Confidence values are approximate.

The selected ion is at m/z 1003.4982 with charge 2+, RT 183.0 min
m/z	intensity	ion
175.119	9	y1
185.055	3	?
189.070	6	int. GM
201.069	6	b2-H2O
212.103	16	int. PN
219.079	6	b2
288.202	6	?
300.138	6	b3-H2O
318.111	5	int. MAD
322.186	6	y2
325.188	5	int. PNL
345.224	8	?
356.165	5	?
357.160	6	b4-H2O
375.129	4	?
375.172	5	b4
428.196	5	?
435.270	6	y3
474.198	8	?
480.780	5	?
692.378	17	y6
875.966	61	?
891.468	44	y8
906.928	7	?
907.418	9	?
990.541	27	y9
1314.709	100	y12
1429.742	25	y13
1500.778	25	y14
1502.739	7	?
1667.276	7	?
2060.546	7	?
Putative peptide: MSVGMADPNLVAQGEALFR, confident
Precursor mass error: +2.9 ppm; Matched intensity: 69%; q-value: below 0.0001; Protein match: Cytochrome c4 (cc4, P00106); Protein positions: 101-119; Neutral mass: 2004.982 Da

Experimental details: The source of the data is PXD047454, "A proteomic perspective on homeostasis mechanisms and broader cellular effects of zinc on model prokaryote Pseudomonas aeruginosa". The sample under study is from Pseudomonas aeruginosa PAO1. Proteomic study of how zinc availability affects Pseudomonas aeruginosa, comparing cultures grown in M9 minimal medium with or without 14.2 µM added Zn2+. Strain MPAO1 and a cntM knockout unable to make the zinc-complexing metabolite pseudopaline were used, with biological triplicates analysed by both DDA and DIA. Recorded for this sample: material: cells; medium: M9 minimal medium; time: 16 h (mid-log phase). The peptides result from digestion with trypsin. Measurements were performed with Q Exactive as the instrument.